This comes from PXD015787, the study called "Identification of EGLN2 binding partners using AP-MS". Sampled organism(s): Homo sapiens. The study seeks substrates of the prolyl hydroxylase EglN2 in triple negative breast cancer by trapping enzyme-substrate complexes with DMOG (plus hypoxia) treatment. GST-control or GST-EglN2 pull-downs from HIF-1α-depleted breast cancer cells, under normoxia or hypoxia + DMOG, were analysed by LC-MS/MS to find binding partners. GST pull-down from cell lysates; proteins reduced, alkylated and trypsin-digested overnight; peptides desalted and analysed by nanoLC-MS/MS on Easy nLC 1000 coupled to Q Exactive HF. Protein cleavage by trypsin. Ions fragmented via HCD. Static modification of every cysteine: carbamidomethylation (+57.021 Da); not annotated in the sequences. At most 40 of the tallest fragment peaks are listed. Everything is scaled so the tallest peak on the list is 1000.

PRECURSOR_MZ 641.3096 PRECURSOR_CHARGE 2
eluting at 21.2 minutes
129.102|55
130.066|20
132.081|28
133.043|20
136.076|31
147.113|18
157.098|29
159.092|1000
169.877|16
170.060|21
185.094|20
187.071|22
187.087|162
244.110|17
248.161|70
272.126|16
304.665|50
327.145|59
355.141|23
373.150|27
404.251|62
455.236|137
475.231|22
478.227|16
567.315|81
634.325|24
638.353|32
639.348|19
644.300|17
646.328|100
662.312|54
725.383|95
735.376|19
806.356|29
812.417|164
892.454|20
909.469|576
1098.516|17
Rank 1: EGWPSSAYGVTK
Chance of being right: 99%
Precursor mass error: +0.7 ppm | Explained intensity: 78% | Cleavages seen: 9 of 11 | Protein: Carbonyl reductase [NADPH] 1 (CBR1, P16152) | Species: Homo sapiens | Measured neutral mass: 1280.605 Da | Order taken from the database: E1-G2, G9-V10
Ion assignments:
mz,ion
129.102,y1-H2O
136.076,imm(Y)
147.113,y1
157.098,int(GV)
159.092,imm(W)
185.094,int(PS)
187.071,b2
244.110,int(GW)
248.161,y2
272.126,int(PSS)
355.141,b3-H2O
373.150,b3
404.251,y4
455.236,y9(2+)
567.315,y5
638.353,y6
725.383,y7
812.417,y8
909.469,y9